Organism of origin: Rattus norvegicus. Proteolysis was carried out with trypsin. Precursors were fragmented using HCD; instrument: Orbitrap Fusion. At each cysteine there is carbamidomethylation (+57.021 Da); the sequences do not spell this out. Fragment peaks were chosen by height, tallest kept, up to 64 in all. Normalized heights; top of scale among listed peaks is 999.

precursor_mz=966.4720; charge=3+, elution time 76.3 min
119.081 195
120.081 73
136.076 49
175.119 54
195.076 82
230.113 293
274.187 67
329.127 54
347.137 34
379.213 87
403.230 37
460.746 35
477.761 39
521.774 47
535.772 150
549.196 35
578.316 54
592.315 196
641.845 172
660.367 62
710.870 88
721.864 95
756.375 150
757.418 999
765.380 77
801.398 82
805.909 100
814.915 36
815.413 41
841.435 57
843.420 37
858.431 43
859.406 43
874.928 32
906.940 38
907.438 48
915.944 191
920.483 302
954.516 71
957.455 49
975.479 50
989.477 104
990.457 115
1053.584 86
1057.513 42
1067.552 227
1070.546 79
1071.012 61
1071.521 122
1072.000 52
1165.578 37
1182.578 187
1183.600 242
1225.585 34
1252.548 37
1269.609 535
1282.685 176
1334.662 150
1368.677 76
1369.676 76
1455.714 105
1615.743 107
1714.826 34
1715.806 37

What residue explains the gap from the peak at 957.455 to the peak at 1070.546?
The gap amounts to 113.091; the matching residue is leucine or isoleucine (L/I) at residue mass 113.084.

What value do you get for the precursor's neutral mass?
2896.394 Da, found by subtracting 1.00728 from the m/z and multiplying the difference by 3.

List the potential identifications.
* TQPLEHHNLLVCSVSDFYPGSIEVR - 0.90

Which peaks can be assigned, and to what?
imm F (120.08), imm Y (136.08), y1 (175.12), b2 (230.11), y2 (274.19), int(VCS-H2O) (329.13), int(VCS) (347.14), y7 2+ (379.21), y3 (403.23), y8 2+ (460.75), b9 2+ (535.77), b10 2+ (592.32), b11 2+ (641.85), y6 (660.37), b12 2+ (721.86), b13-H2O 2+ (756.38), y7 (757.42), b13 2+ (765.38), b14-H2O 2+ (805.91), b14 2+ (814.92), b14 2+ iso1 (815.41), b15 2+ (858.43), b16-H2O 2+ (906.94), b16-NH3 2+ (907.44), b16 2+ (915.94), y8 (920.48), b8 (957.46), b17 2+ (989.48), y9 (1067.55), b9 (1070.55), b18 2+ (1071.01), b18 2+ iso1 (1071.52), y10 (1182.58), y11 (1269.61), b11 (1282.69), y23 2+ (1334.66), y12 (1368.68), y12 iso1 (1369.68), y13 (1455.71), y14 (1615.74)

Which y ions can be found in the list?
y1, y2, y3, y6, y7, y8, y9, y10, y11, y12, y13, y14 and y23.

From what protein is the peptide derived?
Class II MHC RT1.D(U) beta chain (RT1.D(u), Q9TQA5), residues 133 to 157 (shared; other genes: 2).

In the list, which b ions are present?
b2, b8, b9, b10, b11, b12, b13, b14, b15, b16, b17 and b18.